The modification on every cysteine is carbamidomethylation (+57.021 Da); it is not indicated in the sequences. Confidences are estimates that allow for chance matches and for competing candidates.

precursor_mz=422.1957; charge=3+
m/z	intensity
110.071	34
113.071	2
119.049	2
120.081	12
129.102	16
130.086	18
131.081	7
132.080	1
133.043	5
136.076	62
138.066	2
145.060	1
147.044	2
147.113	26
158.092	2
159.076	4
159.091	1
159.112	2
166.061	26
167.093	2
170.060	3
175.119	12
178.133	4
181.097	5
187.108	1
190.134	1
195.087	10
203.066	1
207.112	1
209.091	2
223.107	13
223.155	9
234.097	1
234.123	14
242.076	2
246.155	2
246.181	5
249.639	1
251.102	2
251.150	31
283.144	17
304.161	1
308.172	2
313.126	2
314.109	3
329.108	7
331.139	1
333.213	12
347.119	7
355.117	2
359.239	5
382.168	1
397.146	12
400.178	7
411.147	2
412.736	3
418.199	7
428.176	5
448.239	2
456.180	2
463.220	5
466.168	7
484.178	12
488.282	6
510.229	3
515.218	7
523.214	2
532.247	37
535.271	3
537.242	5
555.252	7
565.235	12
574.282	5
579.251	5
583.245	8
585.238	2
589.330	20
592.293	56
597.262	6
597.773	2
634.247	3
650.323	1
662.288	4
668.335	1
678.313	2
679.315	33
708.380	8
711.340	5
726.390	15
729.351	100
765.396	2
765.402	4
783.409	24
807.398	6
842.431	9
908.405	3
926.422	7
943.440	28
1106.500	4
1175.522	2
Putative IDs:
1. ASYCGHTEIAR	0.99
Modifications: only the fixed ones
Calculated mass: 1263.5666 Da
Share of listed intensity explained: 27%
Bond coverage: 9 of 10
Precursor neutral mass: 1263.565 Da
Peaks accounted for: 175.119 y1, 246.155 y2, 359.239 y3, 488.282 y4, 589.330 y5, 726.390 y6, 783.409 y7, 943.440 y8, 1106.500 y9, 159.076 b2, 158.092 y1-NH3, 708.380 y6-H2O, 765.402 y7-H2O, 463.220 y8-H2O^2+, 1175.522 y10-H2O, 131.081 a2, 355.117 int(CGH), 110.071 imm. H, 133.043 imm. C(cam), 136.076 imm. Y

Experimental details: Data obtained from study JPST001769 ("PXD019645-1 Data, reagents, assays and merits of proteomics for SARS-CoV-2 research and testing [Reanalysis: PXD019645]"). The protein sample was treated with trypsin for digestion. The experiment used Orbitrap Fusion Lumos as its mass spectrometer.